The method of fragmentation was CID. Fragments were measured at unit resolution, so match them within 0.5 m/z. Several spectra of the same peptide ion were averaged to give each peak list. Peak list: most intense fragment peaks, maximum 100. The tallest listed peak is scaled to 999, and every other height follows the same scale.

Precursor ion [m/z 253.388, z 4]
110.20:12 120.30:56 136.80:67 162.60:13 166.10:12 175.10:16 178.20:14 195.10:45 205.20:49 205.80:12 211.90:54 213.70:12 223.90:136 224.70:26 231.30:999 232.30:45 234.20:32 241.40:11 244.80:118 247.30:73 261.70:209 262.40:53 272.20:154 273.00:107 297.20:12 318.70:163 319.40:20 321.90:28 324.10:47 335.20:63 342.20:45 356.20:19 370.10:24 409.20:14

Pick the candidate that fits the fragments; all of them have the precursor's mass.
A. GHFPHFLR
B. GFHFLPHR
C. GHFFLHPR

C
b and y ions matched to peaks: 9 for A, 10 for B and 15 for C.

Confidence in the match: confident, 99%
Assigned peaks: 261.70 = y4^2+; 318.70 = y7^3+; 272.20 = y2; 223.90 = y5^3+; 335.20 = y5^2+; 342.20 = b3; 195.10 = b2